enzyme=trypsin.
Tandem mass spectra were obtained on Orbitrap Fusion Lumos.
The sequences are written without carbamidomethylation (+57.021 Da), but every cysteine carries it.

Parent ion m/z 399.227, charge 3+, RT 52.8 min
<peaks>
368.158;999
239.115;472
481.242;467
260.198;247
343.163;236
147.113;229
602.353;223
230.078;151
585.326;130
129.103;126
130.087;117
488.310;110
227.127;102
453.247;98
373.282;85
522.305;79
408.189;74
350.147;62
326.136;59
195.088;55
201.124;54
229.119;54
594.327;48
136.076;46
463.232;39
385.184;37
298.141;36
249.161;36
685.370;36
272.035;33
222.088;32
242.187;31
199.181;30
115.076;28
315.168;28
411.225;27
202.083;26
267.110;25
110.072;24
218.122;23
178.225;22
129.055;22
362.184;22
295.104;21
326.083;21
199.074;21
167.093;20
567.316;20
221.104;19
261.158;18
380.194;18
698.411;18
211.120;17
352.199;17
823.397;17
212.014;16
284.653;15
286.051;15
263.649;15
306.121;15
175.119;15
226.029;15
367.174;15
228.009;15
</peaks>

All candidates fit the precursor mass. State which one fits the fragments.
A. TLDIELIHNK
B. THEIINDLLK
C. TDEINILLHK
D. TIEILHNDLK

Chosen: B (THEIINDLLK).

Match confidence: firm
Peak assignments: 110.072 imm(H); 129.103 y1-H2O+; 130.087 y1-NH3+; 147.113 y1+; 201.124 int. DL-CO; 202.083 int. ND-CO; 211.120 a2+; 221.104 b2-H2O+; 229.119 int. DL; 230.078 int. ND; 239.115 b2+; 242.187 y2-H2O+; 260.198 y2+; 267.110 int. HE; 343.163 int. IND; 350.147 b3-H2O+; 362.184 int. HEI-H2O; 368.158 b3+; 373.282 y3+; 380.194 int. HEI; 453.247 a4+; 463.232 b4-H2O+; 481.242 b4+; 488.310 y4+; 585.326 y5-NH3+; 594.327 b5+; 602.353 y5+; 698.411 y6-NH3+; 823.397 b7+